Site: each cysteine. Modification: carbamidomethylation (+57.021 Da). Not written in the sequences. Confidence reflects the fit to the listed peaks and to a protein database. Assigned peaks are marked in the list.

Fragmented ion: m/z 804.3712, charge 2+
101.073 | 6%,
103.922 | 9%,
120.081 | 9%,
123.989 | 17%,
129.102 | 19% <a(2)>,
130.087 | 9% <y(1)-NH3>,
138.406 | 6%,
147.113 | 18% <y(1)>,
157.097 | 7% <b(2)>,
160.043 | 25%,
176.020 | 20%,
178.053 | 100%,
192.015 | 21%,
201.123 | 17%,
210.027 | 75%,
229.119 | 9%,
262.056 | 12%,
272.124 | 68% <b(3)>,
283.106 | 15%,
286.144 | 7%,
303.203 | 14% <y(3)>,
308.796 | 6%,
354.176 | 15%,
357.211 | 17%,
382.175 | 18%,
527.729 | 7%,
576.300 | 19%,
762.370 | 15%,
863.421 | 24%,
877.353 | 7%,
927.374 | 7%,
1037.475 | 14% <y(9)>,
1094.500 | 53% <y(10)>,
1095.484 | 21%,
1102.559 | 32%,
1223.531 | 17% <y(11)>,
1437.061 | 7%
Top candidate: VGDLEGCTWSAEGVK (prob. 99%)
Theoretical neutral mass: 1606.7297 Da
Matched intensity: 29%
Bonds covered: 7 of 14
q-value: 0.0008
Neutral mass: 1606.728 Da
Order taken from the database: V1-G2, C7-E12, G13-V14

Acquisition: Proteins were subjected to digestion with trypsin. The spectra were recorded on Orbitrap Fusion. Fragment m/z values are singly charged equivalents where a charge could be assigned, and as recorded otherwise.